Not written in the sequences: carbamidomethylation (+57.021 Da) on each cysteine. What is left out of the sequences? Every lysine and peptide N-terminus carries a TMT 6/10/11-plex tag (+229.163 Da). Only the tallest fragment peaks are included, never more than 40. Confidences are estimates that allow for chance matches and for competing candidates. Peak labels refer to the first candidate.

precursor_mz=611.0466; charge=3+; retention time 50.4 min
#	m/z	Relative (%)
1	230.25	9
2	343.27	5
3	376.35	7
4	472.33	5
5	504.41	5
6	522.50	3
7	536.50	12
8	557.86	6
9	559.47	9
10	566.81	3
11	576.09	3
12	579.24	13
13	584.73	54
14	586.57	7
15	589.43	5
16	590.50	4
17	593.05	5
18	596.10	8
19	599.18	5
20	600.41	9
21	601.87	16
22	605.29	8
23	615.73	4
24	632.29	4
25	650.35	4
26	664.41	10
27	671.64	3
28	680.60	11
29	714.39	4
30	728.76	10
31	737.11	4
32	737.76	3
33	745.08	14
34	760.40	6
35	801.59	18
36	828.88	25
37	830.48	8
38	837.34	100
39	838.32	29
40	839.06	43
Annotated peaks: 376.35: y1 +K | 504.41: y2 +Q | 760.40: y4 +QQ | 559.47: y5²⁺ +K | 680.60: y7²⁺ +EL | 745.08: y8²⁺ +E | 343.27: b1 +L | 472.33: b2 +E | 714.39: b4 +EL | 536.50: b5²⁺ +K | 600.41: b6²⁺ +Q | 664.41: b7²⁺ +Q | 728.76: b8²⁺ +Q | 605.29: precursor-H2O³⁺
Assignment: LEELKQQQK 0.99
Explained intensity: 23% | Backbone bonds with an ion: 7 of 8 | Taxon: Homo sapiens | Measured neutral mass: 1830.118 Da

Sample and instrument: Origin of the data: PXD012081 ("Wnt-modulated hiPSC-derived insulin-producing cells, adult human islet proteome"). Source species: Homo sapiens. Recorded for this sample: run type: fraction series; material: hiPSC-derived pancreatic endocrine cells and adult pancreatic islets (mixed in TMT pool); extract: basic pH reversed-phase peptide fraction. Digestion was done with trypsin. MS instrument: Orbitrap Fusion | fragmentation: CID. Fragment m/z values are accurate only to about 0.5.